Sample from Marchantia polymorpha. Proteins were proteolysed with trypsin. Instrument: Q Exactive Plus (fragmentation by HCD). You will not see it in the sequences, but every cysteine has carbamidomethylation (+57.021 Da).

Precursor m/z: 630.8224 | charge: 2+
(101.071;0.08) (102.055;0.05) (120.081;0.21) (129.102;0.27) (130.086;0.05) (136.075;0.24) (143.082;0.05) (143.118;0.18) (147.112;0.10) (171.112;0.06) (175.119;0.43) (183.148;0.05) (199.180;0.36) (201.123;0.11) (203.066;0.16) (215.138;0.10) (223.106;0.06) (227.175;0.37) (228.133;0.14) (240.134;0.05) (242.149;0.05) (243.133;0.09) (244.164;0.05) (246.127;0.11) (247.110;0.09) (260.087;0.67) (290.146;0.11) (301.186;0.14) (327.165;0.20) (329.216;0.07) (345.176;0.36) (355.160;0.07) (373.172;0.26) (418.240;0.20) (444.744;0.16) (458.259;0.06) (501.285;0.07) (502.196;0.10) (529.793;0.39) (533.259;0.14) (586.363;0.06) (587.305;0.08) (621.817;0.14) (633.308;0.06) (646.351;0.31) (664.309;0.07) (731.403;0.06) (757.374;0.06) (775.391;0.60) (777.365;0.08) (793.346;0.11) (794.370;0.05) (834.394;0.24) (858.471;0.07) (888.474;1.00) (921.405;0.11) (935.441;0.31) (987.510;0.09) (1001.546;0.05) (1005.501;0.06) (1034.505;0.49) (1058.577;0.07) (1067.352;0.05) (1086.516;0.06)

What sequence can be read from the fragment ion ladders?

Precursor record: m/z 630.8224 | charge 2+ | neutral mass 1259.630 Da.

y series, C-terminal residue first, counted from water plus a proton (19.018):
y1 175.119: +156.101 = R
y2 290.146: +115.027 = D
y3 418.240: +128.094 = K
y4 533.259: +115.019 = D
y5 646.351: +113.092 = L/I
y6 775.391: +129.040 = E
y7 888.474: +113.083 = L/I
y8 1001.546: +113.072 = L/I
y9 1058.577: +57.031 = G
MH+ exceeds the last y ion by 202.06, corresponding to a mass that would fit A + M, or D + S

Reading from the N-terminal end, the b series starts at a proton (1.007):
b2 203.066: +202.059 = a mass that would fit A + M, or D + S
b3 260.087: +57.021 = G
b4 373.172: +113.085 = L/I
b? 1086.516: +713.344 = a gap of unknown composition
The gap from the last b ion to the whole peptide (MH+, less water) is 156.11, which corresponds to R

The steps fix [gap 202.059]GLLELDKDR, where a mass stands for residues that they leave open. L = Leu or Ile.

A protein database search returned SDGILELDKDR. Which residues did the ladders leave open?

Gap 202.059 -> SD (202.059)
Peptide mass: 1259.636 Da (calculated).

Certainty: 99%
Peak annotations:
102.055,immonium E
143.118,int(GI-CO)
171.112,int(GI)
175.119,y1
199.180,int(IL-CO)
203.066,b2
215.138,int(LE-CO)
227.175,int(IL)
243.133,int(LE)
260.087,b3
290.146,y2
345.176,a4
355.160,b4-H2O
373.172,b4
418.240,y3
444.744,y7 2+
501.285,y8 2+
529.793,y9 2+
533.259,y4
587.305,y10 2+
621.817,prec-H2O 2+
646.351,y5
757.374,y6-H2O
775.391,y6
888.474,y7
1001.546,y8
1058.577,y9
1086.516,b10